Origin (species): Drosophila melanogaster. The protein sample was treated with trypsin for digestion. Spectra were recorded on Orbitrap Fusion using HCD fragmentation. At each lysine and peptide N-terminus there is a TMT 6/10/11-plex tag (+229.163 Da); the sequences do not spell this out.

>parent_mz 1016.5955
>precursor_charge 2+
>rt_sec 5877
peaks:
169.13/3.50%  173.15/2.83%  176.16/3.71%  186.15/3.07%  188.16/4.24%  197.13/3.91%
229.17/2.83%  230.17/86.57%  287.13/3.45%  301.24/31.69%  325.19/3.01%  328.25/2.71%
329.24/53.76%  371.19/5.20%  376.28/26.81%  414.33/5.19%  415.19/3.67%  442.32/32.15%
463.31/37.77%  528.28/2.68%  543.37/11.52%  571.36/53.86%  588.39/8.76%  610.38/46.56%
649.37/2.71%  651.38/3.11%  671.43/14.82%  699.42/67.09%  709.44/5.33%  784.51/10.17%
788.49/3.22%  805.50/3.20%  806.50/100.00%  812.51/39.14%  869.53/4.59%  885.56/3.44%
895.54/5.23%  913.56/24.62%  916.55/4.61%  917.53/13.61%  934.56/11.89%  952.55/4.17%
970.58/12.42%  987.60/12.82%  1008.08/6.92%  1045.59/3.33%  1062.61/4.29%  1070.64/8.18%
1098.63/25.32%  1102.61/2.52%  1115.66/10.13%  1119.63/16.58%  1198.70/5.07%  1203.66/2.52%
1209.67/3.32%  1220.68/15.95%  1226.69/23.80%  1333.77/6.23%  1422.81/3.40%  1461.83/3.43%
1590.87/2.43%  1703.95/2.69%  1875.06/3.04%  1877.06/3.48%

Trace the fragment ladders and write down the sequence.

Given a precursor m/z of 1016.5955 and a charge of 2+, the neutral mass equals 2031.176 Da.

From a start of water plus a proton (19.018), the y ions read from the C-terminal end:
y1 376.28: +357.26 = K(+229.16)
y2 463.31: +87.03 = S
y3 610.38: +147.07 = F
y4 709.44: +99.06 = V
y5 806.50: +97.06 = P
y6 934.56: +128.06 = Q
y7 1062.61: +128.05 = Q
y8 1119.63: +57.02 = G
y9 1220.68: +101.05 = T
y10 1333.77: +113.09 = L/I
y11 1461.83: +128.06 = Q
y12 1590.87: +129.04 = E
y13 1703.95: +113.08 = L/I
Last y ion to whole peptide (MH+): 328.23 = V with the terminal +229.16

Series: b; read from: N-terminus; start: a proton (1.007):
b1 329.24: +328.23 = V with the terminal +229.16
b2 442.32: +113.08 = L/I
b3 571.36: +129.04 = E
b4 699.42: +128.06 = Q
b5 812.51: +113.09 = L/I
b6 913.56: +101.05 = T
b7 970.58: +57.02 = G
b8 1098.63: +128.05 = Q
b9 1226.69: +128.06 = Q
b11 1422.81: +196.12 = maybe P + V; order not shown
Gap between the last b ion and the whole peptide (MH+, less water): 591.36 = residues not identified by this step

With a calculated mass of 2031.177 Da, VLEQLTGQQPVFSK is the matched peptide. The ladders do not distinguish L from I.

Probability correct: 0.99
Interpreted peaks: 169.13 -> internal PV-CO, 197.13 -> internal PV, 230.17 -> tag ion, 287.13 -> internal TGQ, 301.24 -> a1, 325.19 -> internal QPV, 329.24 -> b1, 371.19 -> internal LEQ, 376.28 -> y1, 414.33 -> a2, 415.19 -> internal TGQQ, 442.32 -> b2, 463.31 -> y2, 543.37 -> a3, 571.36 -> b3, 610.38 -> y3, 671.43 -> a4, 699.42 -> b4, 709.44 -> y4, 784.51 -> a5, 788.49 -> y5-H2O, 806.50 -> y5, 812.51 -> b5, 885.56 -> a6, 895.54 -> b6-H2O, 913.56 -> b6, 916.55 -> y6-H2O, 917.53 -> y6-NH3, 934.56 -> y6, 970.58 -> b7, 1008.08 -> precursor-NH3 2+, 1045.59 -> y7-NH3, 1062.61 -> y7, 1070.64 -> a8, 1098.63 -> b8, 1102.61 -> y8-NH3, 1119.63 -> y8, 1198.70 -> a9, 1203.66 -> y9-NH3, 1209.67 -> b9-NH3, 1220.68 -> y9, 1226.69 -> b9, 1333.77 -> y10, 1422.81 -> b11, 1461.83 -> y11, 1590.87 -> y12, 1703.95 -> y13